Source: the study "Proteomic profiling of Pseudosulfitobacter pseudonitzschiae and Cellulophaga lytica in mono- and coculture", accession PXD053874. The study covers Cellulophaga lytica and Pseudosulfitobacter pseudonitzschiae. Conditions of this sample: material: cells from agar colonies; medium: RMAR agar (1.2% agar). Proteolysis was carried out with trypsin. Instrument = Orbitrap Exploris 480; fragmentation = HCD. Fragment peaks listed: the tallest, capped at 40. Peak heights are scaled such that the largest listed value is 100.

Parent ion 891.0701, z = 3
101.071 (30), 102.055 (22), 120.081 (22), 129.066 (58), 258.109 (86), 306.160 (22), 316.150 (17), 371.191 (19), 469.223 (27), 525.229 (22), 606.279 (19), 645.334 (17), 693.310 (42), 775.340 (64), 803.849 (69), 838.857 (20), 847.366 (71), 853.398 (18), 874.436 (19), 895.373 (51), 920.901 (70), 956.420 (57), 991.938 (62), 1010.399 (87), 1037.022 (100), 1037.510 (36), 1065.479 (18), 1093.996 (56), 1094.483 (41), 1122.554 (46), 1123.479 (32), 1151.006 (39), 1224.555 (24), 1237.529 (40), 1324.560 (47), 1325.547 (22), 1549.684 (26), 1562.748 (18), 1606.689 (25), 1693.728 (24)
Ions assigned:
306.160  y2+
469.223  y3+
606.279  y4+
693.310  y5+
895.373  y7+
1010.399  y8+
1123.479  y9+
1237.529  y10+
1324.560  y11+
1549.684  y13+
775.340  y13++
1606.689  y14+
803.849  y14++
1693.728  y15+
847.366  y15++
920.901  y16++
956.420  y17++
991.938  y18++
1151.006  y21++
129.066  b2+
258.109  b3+
371.191  b4+
838.857  y15-NH3++
525.229  b6-NH3+
101.071  a2+
316.150  internal IDS
102.055  E immonium
120.081  F immonium
Possible sequences: {"GAELNGFAAFSGPQSNIDSDSHYMR": "99%"}
Mods: none
Formula: C114H167N33O40S
Theoretical neutral mass: 2670.1769 Da
Precursor mass error: +4.3 ppm
Bond coverage: 18 of 24
From protein: RagB/SusD domain-containing protein (Celly_0666, F0RB99)
Precursor neutral mass: 2670.188 Da
Stretches of unproven order: G1-A2, N5-F7, P13-Q14, S19-D20, M24-R25